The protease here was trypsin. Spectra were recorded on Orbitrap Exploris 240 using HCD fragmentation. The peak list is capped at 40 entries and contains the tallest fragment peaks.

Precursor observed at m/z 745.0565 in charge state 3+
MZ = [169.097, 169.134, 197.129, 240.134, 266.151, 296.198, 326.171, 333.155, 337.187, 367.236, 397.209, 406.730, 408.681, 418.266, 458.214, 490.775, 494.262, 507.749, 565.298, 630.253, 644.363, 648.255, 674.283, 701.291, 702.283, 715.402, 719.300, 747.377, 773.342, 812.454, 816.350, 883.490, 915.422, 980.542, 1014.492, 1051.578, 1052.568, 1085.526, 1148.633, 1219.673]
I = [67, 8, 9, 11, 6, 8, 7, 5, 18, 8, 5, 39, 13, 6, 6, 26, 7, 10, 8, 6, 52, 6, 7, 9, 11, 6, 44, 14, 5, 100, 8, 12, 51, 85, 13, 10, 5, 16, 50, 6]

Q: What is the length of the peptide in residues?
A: Peptide length = 23 residues.

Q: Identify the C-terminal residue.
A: Lysine (K).

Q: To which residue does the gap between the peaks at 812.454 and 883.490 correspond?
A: The separation is 71.036, consistent with alanine (A) at residue mass 71.037.

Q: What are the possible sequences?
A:
1. FGQEDAAPVVAPAPAPAPEVATK (confidence 99%)

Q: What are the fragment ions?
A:
418.266	y4
644.363	y6
715.402	y7
812.454	y8
406.730	y8²⁺
883.490	y9
980.542	y10
490.775	y10²⁺
1051.578	y11
1148.633	y12
1219.673	y13
333.155	b3
719.300	b7
816.350	b8
915.422	b9
1014.492	b10
1085.526	b11
630.253	b6-H2O
701.291	b7-H2O
169.097	int AP
169.134	int PV-CO
197.129	int PV
240.134	int AAP
266.151	int PAP
296.198	int PVV
326.171	int PEV
337.187	int APAP
367.236	int APVV
397.209	int APEV
494.262	int PAPEV
565.298	int PAPEVA